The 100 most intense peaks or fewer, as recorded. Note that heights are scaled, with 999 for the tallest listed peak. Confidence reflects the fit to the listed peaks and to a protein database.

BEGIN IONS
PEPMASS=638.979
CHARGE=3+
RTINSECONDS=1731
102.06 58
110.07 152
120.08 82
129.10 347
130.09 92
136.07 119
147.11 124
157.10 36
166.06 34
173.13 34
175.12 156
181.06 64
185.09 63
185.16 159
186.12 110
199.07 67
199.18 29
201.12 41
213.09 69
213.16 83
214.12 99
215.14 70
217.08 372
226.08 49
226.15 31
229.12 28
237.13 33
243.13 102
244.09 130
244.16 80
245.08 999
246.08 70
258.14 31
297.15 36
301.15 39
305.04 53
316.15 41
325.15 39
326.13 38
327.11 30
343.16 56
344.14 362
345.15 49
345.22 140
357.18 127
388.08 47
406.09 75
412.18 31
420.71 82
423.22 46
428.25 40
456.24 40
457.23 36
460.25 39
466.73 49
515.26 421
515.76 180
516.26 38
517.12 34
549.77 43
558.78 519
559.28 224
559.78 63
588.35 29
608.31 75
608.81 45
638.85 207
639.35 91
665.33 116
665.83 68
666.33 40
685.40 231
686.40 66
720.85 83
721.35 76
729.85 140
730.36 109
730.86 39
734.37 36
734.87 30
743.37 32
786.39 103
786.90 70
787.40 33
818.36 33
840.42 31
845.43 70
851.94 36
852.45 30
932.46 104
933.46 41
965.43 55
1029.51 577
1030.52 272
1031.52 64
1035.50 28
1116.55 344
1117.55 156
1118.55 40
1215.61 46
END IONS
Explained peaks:
175.12: y1 +R
345.22: y3 +AV
460.25: y4 +D
588.35: y5 +K
685.40: y6 +P
845.43: y7 +C[Carbamidomethyl]
423.22: y7^2
932.46: y8 +S
466.73: y8^2
1029.51: y9 +P
515.26: y9^2
1116.55: y10 +S
558.78: y10^2
1215.61: y11 +V
608.31: y11^2
665.33: y12^2 +N
729.85: y13^2 +E
786.39: y14^2 +L
245.08: b2 +DE
344.14: b3 +V
457.23: b4 +L
549.77: y10-H2O^2
720.85: y13-H2O^2
326.13: b3-H2O
217.08: a2
316.15: a3
157.10: int(SP-CO)
185.09: int(SP)
185.16: int(VL-CO)
186.12: int(NV-CO)
201.12: int(EV-CO)
213.16: int(VL)
214.12: int(NV)
215.14: int(LE-CO)
226.08: int(EN-H2O)
226.15: int(PK)
229.12: int(EV)
243.13: int(LE)
244.09: int(EN)
301.15: int(NVS)
325.15: int(ENV-H2O)
343.16: int(ENV)
357.18: int(LEN)
456.24: int(VLEN)
102.06: immonium E
246.08: b2+i
345.15: b3+i
515.76: y9^2+i
516.26: y9^2+2i
559.28: y10^2+i
559.78: y10^2+2i
608.81: y11^2+i
665.83: y12^2+i
666.33: y12^2+2i
686.40: y6+i
721.35: y13-H2O^2+i
730.36: y13^2+i
730.86: y13^2+2i
786.90: y14^2+i
787.40: y14^2+2i
933.46: y8+i
1030.52: y9+i
1031.52: y9+2i
1117.55: y10+i
1118.55: y10+2i
Leading candidate: DEVLENVSPSC[Carbamidomethyl]PKDAVR
Conf.: 99%
Close rivals: none
Modifications: carbamidomethylation on C11
Chemical formula: C79H131N23O30S

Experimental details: Digestion was done with trypsin. Measurements were performed with Q Exactive HF-X as the instrument.